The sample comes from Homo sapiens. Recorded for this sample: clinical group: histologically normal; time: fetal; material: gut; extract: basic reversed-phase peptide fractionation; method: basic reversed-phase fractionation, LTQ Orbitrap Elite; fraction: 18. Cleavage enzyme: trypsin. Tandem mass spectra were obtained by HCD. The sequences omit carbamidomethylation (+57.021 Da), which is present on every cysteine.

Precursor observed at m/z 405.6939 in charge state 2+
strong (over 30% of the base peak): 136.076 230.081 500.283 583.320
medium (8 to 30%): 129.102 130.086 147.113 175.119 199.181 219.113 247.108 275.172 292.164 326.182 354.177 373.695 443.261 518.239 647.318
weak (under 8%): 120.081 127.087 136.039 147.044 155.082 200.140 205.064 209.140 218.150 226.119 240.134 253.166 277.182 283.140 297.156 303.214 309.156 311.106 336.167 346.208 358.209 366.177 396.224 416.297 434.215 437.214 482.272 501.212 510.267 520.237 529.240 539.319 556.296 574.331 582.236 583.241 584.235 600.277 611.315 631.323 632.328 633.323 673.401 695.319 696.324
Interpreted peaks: {"147.11": "y_1", "218.15": "y_2", "275.17": "y_3", "346.21": "y_4", "443.26": "y_5", "500.28": "y_6", "647.32": "y_7", "311.11": "b_2", "129.10": "y_1-H2O", "130.09": "y_1-NH3", "200.14": "y_2-H2O", "583.32": "y_7-CH4SO", "247.11": "b_2-CH4SO", "529.24": "b_6-CH4SO", "600.28": "b_7-CH4SO", "373.70": "prec-CH4SO 2+", "127.09": "internal-GP-CO", "155.08": "internal-GP", "205.06": "internal-M(ox)G", "226.12": "internal-GPA", "283.14": "internal-GPAG", "297.16": "internal-PAGA", "136.08": "immonium Y"}
Top candidate: YM(ox)GPAGAK, probability 0.99
Modifications: oxidation on M2
Chemical formula: C35H55N9O11S
Share of listed intensity explained: 62%
Order taken from the database: none